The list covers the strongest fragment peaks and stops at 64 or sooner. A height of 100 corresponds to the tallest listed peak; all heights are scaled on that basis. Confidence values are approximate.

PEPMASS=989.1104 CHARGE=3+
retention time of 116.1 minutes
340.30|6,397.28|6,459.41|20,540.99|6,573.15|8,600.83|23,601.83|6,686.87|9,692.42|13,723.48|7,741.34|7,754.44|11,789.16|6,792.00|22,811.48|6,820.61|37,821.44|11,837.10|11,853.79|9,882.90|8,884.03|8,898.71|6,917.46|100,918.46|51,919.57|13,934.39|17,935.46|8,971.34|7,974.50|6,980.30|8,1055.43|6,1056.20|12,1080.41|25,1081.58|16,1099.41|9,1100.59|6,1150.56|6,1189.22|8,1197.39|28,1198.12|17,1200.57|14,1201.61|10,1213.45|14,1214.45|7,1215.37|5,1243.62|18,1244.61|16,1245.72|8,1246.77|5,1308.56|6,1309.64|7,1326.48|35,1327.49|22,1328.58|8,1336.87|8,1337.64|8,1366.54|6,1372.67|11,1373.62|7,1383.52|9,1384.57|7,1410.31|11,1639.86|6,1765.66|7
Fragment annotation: y(6) 692.42 | y(8) 917.46 | y(8)++ 459.41 | y(9) 1080.41 | y(10) 1243.62 | y(11) 1372.67 | y(11)++ 686.87 | y(13)++ 792.00 | y(14) 1639.86 | y(14)++ 820.61 | y(18)++ 1055.43 | y(21)++ 1197.39 | b(5) 573.15 | b(7) 741.34 | b(10) 1099.41 | b(11) 1213.45 | b(12) 1326.48 | b(13) 1383.52 | b(24)++ 1336.87 | b(25)++ 1410.31 | y(14)-H2O++ 811.48 | b(12)-H2O 1308.56 | b(13)-NH3 1366.54 | b(17)-H2O++ or y(16)++ 934.39 | y(8) 13C 918.46 | y(9) 13C 1081.58 | b(10) 13C 1100.59 | b(11) 13C 1214.45 | y(10) 13C 1244.61 | b(12) 13C 1327.49 | y(11) 13C 1373.62 | b(13) 13C 1384.57
Call: C(cam)EGEN(-nh3)PADKDNIGPIEYYPQGGFHFK 75%
Neutral mass: 2964.309 Da

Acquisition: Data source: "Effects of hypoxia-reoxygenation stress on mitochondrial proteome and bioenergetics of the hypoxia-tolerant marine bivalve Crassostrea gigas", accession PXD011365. The sample was taken from Magallana gigas. Conditions of this sample: material: gill mitochondria; extract: phosphoprotein-enriched mitochondrial proteins. Cleaved with trypsin. Note that fragmentation was by CID. Fragment m/z values are accurate only to about 0.5.